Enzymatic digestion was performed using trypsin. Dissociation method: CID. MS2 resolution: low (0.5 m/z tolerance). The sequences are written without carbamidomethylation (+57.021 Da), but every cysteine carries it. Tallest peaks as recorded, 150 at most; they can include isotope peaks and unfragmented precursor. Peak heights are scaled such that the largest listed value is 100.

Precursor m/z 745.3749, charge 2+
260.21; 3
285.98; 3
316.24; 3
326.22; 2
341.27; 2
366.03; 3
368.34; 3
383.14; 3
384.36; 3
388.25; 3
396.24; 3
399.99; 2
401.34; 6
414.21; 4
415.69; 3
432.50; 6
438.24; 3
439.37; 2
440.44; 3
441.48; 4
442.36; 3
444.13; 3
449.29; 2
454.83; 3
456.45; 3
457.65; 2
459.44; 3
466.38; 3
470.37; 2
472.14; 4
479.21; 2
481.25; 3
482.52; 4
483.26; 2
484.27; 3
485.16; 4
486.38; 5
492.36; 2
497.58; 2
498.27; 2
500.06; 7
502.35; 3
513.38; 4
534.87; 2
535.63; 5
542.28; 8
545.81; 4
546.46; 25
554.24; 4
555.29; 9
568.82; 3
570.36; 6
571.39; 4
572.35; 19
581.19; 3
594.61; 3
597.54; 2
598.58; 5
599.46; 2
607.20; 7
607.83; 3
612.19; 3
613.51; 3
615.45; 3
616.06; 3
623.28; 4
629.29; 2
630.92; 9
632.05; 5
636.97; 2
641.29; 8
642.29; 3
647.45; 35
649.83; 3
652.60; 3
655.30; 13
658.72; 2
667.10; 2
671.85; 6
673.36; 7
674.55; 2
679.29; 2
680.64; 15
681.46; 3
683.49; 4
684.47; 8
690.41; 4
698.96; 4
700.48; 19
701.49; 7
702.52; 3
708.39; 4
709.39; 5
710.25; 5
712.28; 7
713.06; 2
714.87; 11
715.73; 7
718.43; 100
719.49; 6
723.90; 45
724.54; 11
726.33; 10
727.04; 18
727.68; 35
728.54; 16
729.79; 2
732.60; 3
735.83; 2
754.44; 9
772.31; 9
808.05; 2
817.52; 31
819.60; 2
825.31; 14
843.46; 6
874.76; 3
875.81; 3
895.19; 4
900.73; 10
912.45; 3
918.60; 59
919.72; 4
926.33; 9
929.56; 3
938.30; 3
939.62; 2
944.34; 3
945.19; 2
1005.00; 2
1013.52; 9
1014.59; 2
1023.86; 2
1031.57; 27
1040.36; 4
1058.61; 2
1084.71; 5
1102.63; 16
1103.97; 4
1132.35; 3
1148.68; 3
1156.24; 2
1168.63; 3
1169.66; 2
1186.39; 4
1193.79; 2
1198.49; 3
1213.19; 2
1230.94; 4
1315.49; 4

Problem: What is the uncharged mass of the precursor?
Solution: 1488.735 Da, calculated as (m/z − 1.00728) × 2.

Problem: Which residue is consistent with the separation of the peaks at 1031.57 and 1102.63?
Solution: The gap is 71.06, which matches alanine (A), residue mass 71.04.

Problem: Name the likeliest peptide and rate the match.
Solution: MGAQALTVATNQER
Conf.: 0.99

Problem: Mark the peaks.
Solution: 260.21 b3; 388.25 b4; 546.46 y4; 555.29 b6-NH3; 572.35 b6; 647.45 y5; 655.30 b7-H2O; 673.36 b7; 674.55 b7+i; 700.48 y6-H2O; 718.43 y6; 719.49 y6+i; 754.44 b8-H2O; 772.31 b8; 817.52 y7; 825.31 b9-H2O; 843.46 b9; 918.60 y8; 919.72 y8+i; 1013.52 y9-H2O; 1031.57 y9; 1058.61 b11; 1102.63 y10; 1168.63 b12-H2O

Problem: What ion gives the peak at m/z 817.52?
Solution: m/z 817.52 = y7; the last 7 residues (VATNQER), charge 1+.

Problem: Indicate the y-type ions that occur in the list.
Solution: y4, y5, y6, y7, y8, y9 and y10.

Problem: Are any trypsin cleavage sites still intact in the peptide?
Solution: No missed sites.